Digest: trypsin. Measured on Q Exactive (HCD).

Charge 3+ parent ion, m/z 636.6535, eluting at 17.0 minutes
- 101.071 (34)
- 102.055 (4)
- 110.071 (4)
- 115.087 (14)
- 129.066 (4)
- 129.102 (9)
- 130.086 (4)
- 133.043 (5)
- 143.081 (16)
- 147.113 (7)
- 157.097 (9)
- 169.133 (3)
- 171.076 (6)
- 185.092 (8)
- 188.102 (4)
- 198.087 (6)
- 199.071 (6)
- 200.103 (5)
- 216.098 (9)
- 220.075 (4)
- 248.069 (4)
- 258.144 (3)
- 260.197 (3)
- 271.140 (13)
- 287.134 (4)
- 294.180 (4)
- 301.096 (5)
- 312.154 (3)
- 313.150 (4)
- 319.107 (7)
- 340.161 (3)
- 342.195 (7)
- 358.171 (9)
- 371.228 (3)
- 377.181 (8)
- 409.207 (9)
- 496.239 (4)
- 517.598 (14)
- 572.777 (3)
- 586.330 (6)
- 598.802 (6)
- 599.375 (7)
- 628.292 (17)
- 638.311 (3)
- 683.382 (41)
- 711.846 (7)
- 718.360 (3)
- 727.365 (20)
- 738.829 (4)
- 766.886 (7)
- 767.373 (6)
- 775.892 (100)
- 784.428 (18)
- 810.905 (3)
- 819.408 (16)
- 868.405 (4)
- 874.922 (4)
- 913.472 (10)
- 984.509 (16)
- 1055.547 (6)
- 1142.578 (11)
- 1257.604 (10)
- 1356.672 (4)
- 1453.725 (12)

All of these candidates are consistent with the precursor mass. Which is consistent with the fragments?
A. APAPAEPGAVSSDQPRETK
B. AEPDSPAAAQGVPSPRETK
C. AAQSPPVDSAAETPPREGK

Pick C, AAQSPPVDSAAETPPREGK. A count of matched b and y ions gives 1 for A, 1 for B and 18 for C.

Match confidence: 99%
Assigned peaks: y1 147.113; y5 586.330; y6 683.382; y6^2 342.195; y7 784.428; y8 913.472; y9 984.509; y10 1055.547; y11 1142.578; y12 1257.604; y13 1356.672; y14 1453.725; y14^2 727.365; y15^2 775.892; y16^2 819.408; b2 143.081; b3 271.140; b4 358.171; y1-H2O 129.102; y1-NH3 130.086; y14-H2O^2 718.360; y15-H2O^2 766.886; y15-NH3^2 767.373; y17-NH3^2 874.922; b4-H2O 340.161; a2 115.087; int(SP-CO) 157.097; int(SP) 185.092; int(QS-CO) 188.102; int(QS-H2O) 198.087; int(AQ) 200.103; int(QS) 216.098; int(AQS) 287.134; int(PPV) 294.180; int(PVD) 312.154; int(QSP) 313.150; int(PPVD) 409.207; int(PPVDS) 496.239; imm Q 101.071; imm E 102.055